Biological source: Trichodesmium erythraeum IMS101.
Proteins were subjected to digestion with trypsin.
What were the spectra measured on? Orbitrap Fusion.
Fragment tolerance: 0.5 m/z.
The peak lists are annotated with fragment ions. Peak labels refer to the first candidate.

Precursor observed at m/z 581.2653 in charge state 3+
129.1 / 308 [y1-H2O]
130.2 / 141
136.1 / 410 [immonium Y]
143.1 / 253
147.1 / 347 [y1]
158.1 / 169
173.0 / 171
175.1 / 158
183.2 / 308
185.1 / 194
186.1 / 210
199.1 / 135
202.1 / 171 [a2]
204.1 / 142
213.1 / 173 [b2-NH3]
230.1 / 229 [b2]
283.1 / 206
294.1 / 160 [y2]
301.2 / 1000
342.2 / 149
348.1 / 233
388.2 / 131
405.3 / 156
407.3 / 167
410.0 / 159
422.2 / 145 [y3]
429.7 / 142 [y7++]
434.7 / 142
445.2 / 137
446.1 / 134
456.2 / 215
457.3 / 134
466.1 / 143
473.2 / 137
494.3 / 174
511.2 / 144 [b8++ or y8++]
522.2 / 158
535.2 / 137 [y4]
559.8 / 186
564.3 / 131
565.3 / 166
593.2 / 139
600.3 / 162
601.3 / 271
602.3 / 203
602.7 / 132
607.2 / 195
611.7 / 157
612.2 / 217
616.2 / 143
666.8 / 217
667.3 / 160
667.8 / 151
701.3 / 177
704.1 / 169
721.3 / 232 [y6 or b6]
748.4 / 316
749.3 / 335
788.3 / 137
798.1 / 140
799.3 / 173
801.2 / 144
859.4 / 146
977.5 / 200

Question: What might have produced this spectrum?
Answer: DNYQEAYHDAIQFK
Posterior probability: 99%
Next best: none

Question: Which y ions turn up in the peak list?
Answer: y1, y2, y3, y4 and y7.

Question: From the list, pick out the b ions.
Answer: b2.

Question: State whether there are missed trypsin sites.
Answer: It has none.